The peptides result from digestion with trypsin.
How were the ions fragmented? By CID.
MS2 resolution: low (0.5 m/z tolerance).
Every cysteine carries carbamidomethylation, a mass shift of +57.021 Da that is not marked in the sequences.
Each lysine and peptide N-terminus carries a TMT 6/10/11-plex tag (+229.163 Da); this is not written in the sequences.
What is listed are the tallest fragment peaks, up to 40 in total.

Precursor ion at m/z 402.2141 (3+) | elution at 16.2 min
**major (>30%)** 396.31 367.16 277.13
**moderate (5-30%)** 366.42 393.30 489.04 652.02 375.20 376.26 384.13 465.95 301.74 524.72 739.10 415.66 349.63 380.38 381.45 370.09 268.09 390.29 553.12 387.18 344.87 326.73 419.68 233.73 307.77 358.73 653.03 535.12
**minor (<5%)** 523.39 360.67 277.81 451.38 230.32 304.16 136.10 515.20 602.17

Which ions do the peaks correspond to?
396.31 parent-H2O³⁺
367.16 b(1)
277.13 b(3)²⁺
489.04 y(4)
652.02 y(5)
375.20 y(3)
465.95 b(2)
739.10 y(6)
415.66 b(5)²⁺
349.63 b(4)-H2O²⁺
370.09 y(6)²⁺
553.12 b(3)
326.73 y(5)²⁺
419.68 y(7)²⁺
358.73 b(4)²⁺
653.03 y(5)+i
535.12 b(3)-H2O
304.16 y(2)

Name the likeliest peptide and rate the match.
- HVSYNAER - 99%

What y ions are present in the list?
y2, y3, y4, y5, y6 and y7.

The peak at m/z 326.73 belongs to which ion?
m/z 326.73 is assigned as y(5)²⁺, that is, the last 5 residues (YNAER), charge 2+.